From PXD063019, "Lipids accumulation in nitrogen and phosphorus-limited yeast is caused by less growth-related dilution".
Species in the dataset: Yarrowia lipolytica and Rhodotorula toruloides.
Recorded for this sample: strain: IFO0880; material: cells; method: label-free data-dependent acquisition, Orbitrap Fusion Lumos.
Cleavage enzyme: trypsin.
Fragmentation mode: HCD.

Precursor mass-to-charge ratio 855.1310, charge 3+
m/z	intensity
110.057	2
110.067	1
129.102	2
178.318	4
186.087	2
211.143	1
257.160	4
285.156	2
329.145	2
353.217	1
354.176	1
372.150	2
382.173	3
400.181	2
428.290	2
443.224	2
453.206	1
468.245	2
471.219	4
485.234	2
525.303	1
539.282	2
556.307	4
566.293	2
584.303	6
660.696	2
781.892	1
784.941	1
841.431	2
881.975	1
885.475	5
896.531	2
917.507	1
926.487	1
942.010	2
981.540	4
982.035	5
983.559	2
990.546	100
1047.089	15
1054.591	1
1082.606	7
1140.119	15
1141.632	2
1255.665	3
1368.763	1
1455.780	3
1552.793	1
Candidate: AGGVDALPLSNLSLNSASPSRQPLAK (confidence 99%)
PTMs: none; Monoisotopic mass: 2562.3766 Da; Mass error: -2.1 ppm; Matched intensity: 88%; Cleavages seen: 16 of 25; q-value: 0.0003; Precursor neutral mass: 2562.371 Da
Explained peaks:
m/z 129.102: y1-H2O
m/z 186.087: b3
m/z 211.143: int(LP)
m/z 257.160: a4
m/z 285.156: b4
m/z 329.145: int(GGVD)
m/z 382.173: b5-H2O
m/z 400.181: b5
m/z 428.290: y4
m/z 443.224: a6
m/z 453.206: b6-H2O
m/z 471.219: b6
m/z 525.303: int(PLSNL)
m/z 556.307: a7
m/z 566.293: b7-H2O
m/z 584.303: b7
m/z 784.941: y15^2
m/z 885.475: y17^2
m/z 896.531: y8
m/z 942.010: y18^2
m/z 981.540: y19-H2O^2
m/z 982.035: y19-NH3^2
m/z 983.559: y9
m/z 990.546: y19^2
m/z 1047.089: y20^2
m/z 1054.591: y10
m/z 1082.606: y21^2
m/z 1140.119: y22^2
m/z 1141.632: y11
m/z 1255.665: y12
m/z 1368.763: y13
m/z 1455.780: y14